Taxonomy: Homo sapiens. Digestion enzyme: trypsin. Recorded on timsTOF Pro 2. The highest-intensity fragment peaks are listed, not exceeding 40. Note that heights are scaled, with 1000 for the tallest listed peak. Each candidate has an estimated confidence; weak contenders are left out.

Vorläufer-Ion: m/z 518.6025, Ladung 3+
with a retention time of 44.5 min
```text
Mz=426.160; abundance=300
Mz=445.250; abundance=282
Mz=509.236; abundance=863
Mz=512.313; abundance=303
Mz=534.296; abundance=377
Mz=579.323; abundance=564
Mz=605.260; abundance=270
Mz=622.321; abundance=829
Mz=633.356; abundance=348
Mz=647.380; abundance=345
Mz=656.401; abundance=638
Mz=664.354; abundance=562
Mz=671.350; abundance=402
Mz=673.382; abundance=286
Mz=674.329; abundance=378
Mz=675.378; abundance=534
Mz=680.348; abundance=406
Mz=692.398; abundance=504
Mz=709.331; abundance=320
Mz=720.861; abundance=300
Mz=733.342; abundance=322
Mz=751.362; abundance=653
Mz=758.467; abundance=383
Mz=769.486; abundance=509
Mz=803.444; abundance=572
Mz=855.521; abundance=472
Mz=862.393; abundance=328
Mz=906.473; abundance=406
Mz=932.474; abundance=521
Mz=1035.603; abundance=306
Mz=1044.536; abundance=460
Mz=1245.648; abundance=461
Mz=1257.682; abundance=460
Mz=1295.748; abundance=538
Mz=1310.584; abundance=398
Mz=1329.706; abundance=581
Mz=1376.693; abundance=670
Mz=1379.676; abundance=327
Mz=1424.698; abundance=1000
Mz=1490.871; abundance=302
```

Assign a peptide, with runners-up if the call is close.
1) LLREYQELM(+15.99)NTK: near certain, 99%

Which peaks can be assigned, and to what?
509.236 [y4] | 622.321 [y5] | 751.362 [y6] | 720.861 [y11++] | 512.313 [b4] | 675.378 [b5] | 803.444 [b6] | 932.474 [b7] | 733.342 [y6-H2O] | 862.393 [y7-NH3] | 1310.584 [y10-NH3] | 647.380 [a5]

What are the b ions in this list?
b4, b5, b6 and b7.

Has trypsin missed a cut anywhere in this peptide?
The sequence shows 1: after R3.